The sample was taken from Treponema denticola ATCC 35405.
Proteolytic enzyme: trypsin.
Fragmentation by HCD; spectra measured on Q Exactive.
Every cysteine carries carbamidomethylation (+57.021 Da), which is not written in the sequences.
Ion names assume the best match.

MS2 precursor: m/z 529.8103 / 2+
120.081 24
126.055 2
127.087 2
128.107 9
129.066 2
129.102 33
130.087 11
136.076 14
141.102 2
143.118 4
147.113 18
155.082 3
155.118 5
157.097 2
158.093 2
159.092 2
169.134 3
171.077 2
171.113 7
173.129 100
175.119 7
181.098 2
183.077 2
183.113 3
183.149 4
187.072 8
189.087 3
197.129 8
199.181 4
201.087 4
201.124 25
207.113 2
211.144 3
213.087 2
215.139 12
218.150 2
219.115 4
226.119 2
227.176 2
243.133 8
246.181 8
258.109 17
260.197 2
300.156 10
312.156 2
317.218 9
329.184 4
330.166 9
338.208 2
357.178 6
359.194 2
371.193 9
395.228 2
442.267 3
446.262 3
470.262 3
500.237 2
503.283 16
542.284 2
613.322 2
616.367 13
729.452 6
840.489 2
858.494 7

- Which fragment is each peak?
  147.113 = y1 | 246.181 = y2 | 317.218 = y3 | 446.262 = y4 | 503.283 = y5 | 616.367 = y6 | 729.452 = y7 | 858.494 = y8 | 201.124 = b2 | 330.166 = b3 | 129.102 = y1-H2O | 130.087 = y1-NH3 | 840.489 = y8-H2O | 183.113 = b2-H2O | 312.156 = b3-H2O | 173.129 = a2 | 143.118 = int. IG-CO | 171.113 = int. IG | 183.077 = int. EA-H2O | 187.072 = int. GE | 199.181 = int. II-CO | 201.087 = int. EA | 215.139 = int. IE-CO | 227.176 = int. II | 243.133 = int. IE | 258.109 = int. GEA | 300.156 = int. IGE | 357.178 = int. GEAV | 371.193 = int. IGEA

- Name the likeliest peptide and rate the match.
  SIEIIGEAVK 99%

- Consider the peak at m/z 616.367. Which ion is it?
  m/z 616.367 is assigned as y6, that is, the last 6 residues (IGEAVK), charge 1+.